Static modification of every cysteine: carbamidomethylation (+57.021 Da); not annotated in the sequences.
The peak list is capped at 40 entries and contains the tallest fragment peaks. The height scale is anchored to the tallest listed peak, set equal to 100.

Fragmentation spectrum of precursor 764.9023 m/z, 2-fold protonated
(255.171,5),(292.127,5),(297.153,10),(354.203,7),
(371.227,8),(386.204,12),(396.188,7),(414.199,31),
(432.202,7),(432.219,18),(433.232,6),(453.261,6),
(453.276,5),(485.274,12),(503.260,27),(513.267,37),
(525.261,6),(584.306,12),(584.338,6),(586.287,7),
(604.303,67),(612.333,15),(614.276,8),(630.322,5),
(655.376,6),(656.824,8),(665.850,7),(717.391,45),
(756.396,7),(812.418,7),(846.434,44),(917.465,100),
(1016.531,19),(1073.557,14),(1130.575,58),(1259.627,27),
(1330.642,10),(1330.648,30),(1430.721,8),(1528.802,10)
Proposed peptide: VVAEGGVAELTAGEAR
Estimated confidence: 0.99
PTMs: none
Share of listed intensity explained: 78%
Backbone bonds with an ion: 11 of 15
Protein match: ABC-type multidrug transport system, ATPase component (CCNA_01335, A0A0H3C936)
Protein's organism: Caulobacter vibrioides
Observed mass: 1527.790 Da
Annotation: 432.219 = y4, 485.274 = a6, 503.260 = y5, 513.267 = b6, 584.338 = a7, 586.287 = y6-H2O, 604.303 = y6, 612.333 = b7, 630.322 = y13++, 656.824 = y14-H2O++, 717.391 = y7, 756.396 = prec-NH3++, 812.418 = b9, 846.434 = y8, 917.465 = y9, 1016.531 = y10, 1073.557 = y11, 1130.575 = y12, 1259.627 = y13, 1330.648 = y14, 1528.802 = prec

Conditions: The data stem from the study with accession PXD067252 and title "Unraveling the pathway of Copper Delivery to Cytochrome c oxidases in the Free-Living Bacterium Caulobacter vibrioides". Sampled organism(s): Caulobacter vibrioides NA1000. Sample details: strain: NA1000; material: whole cells. The protease here was trypsin. Run on timsTOF Pro.